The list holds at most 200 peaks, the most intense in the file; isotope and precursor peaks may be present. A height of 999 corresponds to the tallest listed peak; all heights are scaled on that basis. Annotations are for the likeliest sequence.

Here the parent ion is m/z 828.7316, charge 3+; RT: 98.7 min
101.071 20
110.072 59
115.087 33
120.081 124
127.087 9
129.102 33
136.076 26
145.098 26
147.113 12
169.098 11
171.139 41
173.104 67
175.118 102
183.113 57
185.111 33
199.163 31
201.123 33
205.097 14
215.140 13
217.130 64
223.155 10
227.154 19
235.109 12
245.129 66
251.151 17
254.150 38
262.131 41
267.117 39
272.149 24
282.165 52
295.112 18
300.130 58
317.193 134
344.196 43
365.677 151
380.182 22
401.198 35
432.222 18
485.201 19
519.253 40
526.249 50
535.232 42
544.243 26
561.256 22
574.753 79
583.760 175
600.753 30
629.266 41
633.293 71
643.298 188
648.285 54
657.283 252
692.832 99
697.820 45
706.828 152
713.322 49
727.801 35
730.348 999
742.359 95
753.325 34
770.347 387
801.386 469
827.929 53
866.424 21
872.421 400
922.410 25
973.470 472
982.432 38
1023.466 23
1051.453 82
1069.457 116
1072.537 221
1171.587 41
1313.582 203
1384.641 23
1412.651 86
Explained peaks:
| m/z | ion |
|---|---|
| 730.348 | y7 |
| 973.470 | y10 |
| 801.386 | y8 |
| 872.421 | y9 |
| 770.347 | b6 |
| 1072.537 | y11 |
| 1313.582 | b11 |
| 583.760 | b10^2 |
| 706.828 | b12^2 |
| 365.677 | y7^2 |
| 317.193 | y3 |
| 120.081 | Imm-F |
| 1069.457 | b9 |
| 175.118 | y1 |
| 1412.651 | b12 |
| 1051.453 | b9-18 |
| 574.753 | b10-18^2 |
| 633.293 | y6 |
| 245.129 | internal PF |
| 110.072 | Imm-H |
| 183.113 | internal VT-18 |
| 648.285 | b11-18^2 |
| 713.322 | y7-17 |
| 697.820 | b12-18^2 |
| 344.196 | internal PFV |
| 535.232 | b9^2 |
| 519.253 | y5 |
| 982.432 | b8 |
| 401.198 | y8^2 |
| 753.325 | b6-17 |
| 201.123 | internal VT |
| 544.243 | internal PDSPF |
| 485.201 | internal PNSDA |
| 432.222 | y4 |
| 251.151 | internal HI |
| 169.098 | internal AP |
| 223.155 | internal HI-28 |
Peptide call: FNEEHIPDSPFVVTAAPNSDAAR
Match probability: 99%
Modifications: none
Elemental formula: C109H162N30O37
Calculated monoisotopic mass: 2483.1717 Da
Error: +0.5 ppm
From protein: Filamin (Q90WF1)
Residues: 2260-2282
Precursor neutral mass: 2483.173 Da
Order taken from the database: F1-I6, P7-D8

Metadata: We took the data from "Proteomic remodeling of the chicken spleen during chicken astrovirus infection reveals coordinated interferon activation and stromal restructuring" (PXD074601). The sample was sourced from Gallus gallus. Conditions of this sample: strain: specific-pathogen-free White Leghorn; material: spleen; time: 4 days post-infection. Peptides were generated by digestion with trypsin. Acquired on Q Exactive.